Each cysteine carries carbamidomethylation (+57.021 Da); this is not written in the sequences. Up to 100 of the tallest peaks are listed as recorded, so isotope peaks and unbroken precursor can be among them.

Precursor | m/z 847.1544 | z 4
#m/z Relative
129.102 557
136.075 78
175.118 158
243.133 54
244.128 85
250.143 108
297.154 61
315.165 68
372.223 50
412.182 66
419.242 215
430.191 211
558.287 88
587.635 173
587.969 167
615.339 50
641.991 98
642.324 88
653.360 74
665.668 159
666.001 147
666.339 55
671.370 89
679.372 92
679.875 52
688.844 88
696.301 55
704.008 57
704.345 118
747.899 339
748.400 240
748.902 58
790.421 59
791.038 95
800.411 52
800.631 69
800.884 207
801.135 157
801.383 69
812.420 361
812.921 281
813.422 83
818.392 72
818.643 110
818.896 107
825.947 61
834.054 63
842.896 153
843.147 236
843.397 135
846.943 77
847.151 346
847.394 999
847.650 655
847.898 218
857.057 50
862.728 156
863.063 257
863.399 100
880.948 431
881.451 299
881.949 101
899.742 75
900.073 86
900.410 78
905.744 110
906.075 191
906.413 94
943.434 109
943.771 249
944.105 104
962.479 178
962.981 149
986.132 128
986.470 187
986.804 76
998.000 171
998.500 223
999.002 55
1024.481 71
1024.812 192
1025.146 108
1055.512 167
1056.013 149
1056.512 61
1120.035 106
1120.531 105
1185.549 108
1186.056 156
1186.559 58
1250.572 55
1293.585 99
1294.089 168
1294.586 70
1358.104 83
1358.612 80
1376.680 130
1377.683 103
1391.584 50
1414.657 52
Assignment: DAKDKLESEMEDAYHEHQANLLRQDLMR, 0.98
Calculated monoisotopic mass: 3384.5827 Da
Error: +1.7 ppm
Cleavages seen: 19 of 27
Organism: Homo sapiens
Measured neutral mass: 3384.588 Da
Residues whose order the peaks leave open: S8-E9, A19-D25, L26-M27
Ion assignments: 136.08 is Imm-Y, 175.12 is y1, 243.13 is int. LE, 244.13 is int. KD, 297.15 is b3-H2O, 315.17 is b3, 372.22 is int. KDK, 412.18 is b4-H2O, 419.24 is y3, 430.19 is b4, 558.29 is b5, 587.64 is y14^3+, 587.97 is y14^3+ iso1, 615.34 is y10^2+, 641.99 is y15^3+, 642.32 is y15^3+ iso1, 653.36 is b6-H2O, 665.67 is y16^3+, 666.00 is y16^3+ iso1, 666.34 is y16^3+ iso2, 671.37 is b6, 679.37 is y11^2+, 679.88 is y11^2+ iso1, 696.30 is b12^2+, 704.01 is y17^3+, 704.35 is y17^3+ iso1, 747.90 is y12^2+, 748.40 is y12^2+ iso1, 748.90 is y12^2+ iso2, 800.41 is b7, 800.63 is y26^4+, 800.88 is y26^4+ iso1, 801.14 is y26^4+ iso2, 801.38 is y26^4+ iso3, 812.42 is y13^2+, 812.92 is y13^2+ iso1, 813.42 is y13^2+ iso2, 818.39 is y27^4+, 818.64 is y27^4+ iso1, 818.90 is y27^4+ iso2, 842.90 is prec-NH3^4+, 843.15 is prec-NH3^4+ iso1, 843.40 is prec-NH3^4+ iso2, 847.15 is prec^4+, 847.39 is prec^4+ iso1, 847.65 is prec^4+ iso2, 847.90 is prec^4+ iso3, 862.73 is y21^3+, 863.06 is y21^3+ iso1, 863.40 is y21^3+ iso2, 880.95 is y14^2+, 881.45 is y14^2+ iso1, 881.95 is y14^2+ iso2, 905.74 is y22^3+, 906.08 is y22^3+ iso1, 906.41 is y22^3+ iso2, 943.43 is y23^3+, 943.77 is y23^3+ iso1, 944.11 is y23^3+ iso2, 962.48 is y15^2+, 962.98 is y15^2+ iso1, 986.13 is y24^3+, 986.47 is y24^3+ iso1, 986.80 is y24^3+ iso2, 998.00 is y16^2+, 998.50 is y16^2+ iso1, 999.00 is y16^2+ iso2, 1024.48 is y25^3+, 1024.81 is y25^3+ iso1, 1025.15 is y25^3+ iso2, 1055.51 is y17^2+, 1056.01 is y17^2+ iso1, 1056.51 is y17^2+ iso2, 1120.04 is y18^2+, 1120.53 is y18^2+ iso1, 1185.55 is y19^2+, 1186.06 is y19^2+ iso1, 1186.56 is y19^2+ iso2, 1293.59 is y21^2+, 1294.09 is y21^2+ iso1, 1294.59 is y21^2+ iso2, 1358.10 is y22^2+, 1358.61 is y22^2+ iso1, 1391.58 is b12, 1414.66 is y23^2+

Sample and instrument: This sample is of Homo sapiens origin. Sample conditions: clinical group: histologically normal; time: fetal; material: testis; extract: basic reversed-phase peptide fractionation; method: basic reversed-phase fractionation, LTQ Orbitrap Elite; fraction: 21. Enzymatic digestion was performed using trypsin. Fragmentation was carried out by HCD.